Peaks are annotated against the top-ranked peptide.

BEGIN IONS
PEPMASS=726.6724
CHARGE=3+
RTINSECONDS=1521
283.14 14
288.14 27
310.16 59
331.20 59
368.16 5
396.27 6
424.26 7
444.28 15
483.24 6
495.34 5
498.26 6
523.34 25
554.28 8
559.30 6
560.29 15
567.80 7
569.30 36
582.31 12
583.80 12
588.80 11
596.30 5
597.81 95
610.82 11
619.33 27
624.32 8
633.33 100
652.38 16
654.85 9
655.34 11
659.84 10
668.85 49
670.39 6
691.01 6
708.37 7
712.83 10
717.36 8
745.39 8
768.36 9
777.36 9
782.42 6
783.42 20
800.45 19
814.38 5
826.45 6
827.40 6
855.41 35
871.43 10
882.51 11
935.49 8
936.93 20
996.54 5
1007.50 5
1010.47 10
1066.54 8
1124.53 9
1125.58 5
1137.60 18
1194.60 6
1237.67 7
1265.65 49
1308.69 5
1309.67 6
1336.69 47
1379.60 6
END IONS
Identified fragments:
y3 +PSK 331.20
y4 +I 444.28
y5 +D 559.30
y6 +W 745.39
y9 +DTY 1124.53
y12++ +N[Deamidated]GK 712.83
y13++ +E 777.36
y15++ +GV 855.41
y16++ +Y 936.93
y17++ +F 1010.47
y13-H2O++ 768.36
b3-H2O 288.14
int FYG 368.16
Top candidate: ASFYGVEN[Deamidated]GKDTYWDIPSK
Posterior probability: 0.95
Other candidates: none
Mods: deamidation on N8
Calculated monoisotopic mass: 2176.9953 Da
Intensity explained: 21%
Cleavages seen: 10 of 18
Source protein: Crotonase (HNV28_25565, A0A4Y6CHB1)
Taxon: Myxococcus xanthus
Residues whose order the peaks leave open: A1-S2, G5-V6, N8-K10, D11-Y13, P17-K19

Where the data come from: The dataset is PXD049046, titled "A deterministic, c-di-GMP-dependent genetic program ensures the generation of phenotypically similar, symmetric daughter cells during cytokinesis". The sample analysed here came from Myxococcus xanthus. Sample details: material: cells; treatment: biotin 100 µM and cephalexin 35 µg/ml; time: 4 h; medium: 1% CTT liquid medium; extract: streptavidin enrichment of biotinylated proteins, on-bead tryptic digest. The protease here was trypsin. Tandem mass spectra were obtained on Orbitrap Exploris 480 by means of HCD fragmentation.